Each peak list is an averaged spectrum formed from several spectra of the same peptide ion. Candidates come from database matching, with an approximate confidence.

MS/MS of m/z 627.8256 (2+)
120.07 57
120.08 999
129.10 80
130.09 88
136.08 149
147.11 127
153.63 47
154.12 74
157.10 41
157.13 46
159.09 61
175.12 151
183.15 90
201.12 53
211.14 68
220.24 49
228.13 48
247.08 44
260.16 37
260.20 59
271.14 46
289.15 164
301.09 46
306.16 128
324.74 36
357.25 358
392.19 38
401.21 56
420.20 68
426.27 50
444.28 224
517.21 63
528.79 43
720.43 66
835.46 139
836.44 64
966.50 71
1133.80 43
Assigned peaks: 147.11 = y1; 260.20 = y2; 357.25 = y3; 444.28 = y4; 720.43 = y6; 835.46 = y7; 966.50 = y8; 289.15 = b2; 420.20 = b3; 129.10 = y1-H2O; 130.09 = y1-NH3; 426.27 = y4-H2O; 271.14 = b2-H2O; 517.21 = b4-H2O; 183.15 = PL-CO internal; 201.12 = LS internal; 211.14 = PL internal; 247.08 = MD internal; 120.08 = immonium F; 136.08 = immonium Y
Best candidate: [+27.9949]-LFMDYLSPLK
Certainty: confident, 99%
Modified residues: formylation on the N-terminus | Elemental formula: C60H91N11O16S | Explained intensity: 74% | Backbone bonds with an ion: 7 of 9 | Source protein: Peptide deformylase (def, P0A6K3) | Location: 142-151 | Taxon: Escherichia coli | Order taken from the database: L1-F2, Y5-L6

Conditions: Biological source: Escherichia coli. The technique used to fragment the peptides was HCD.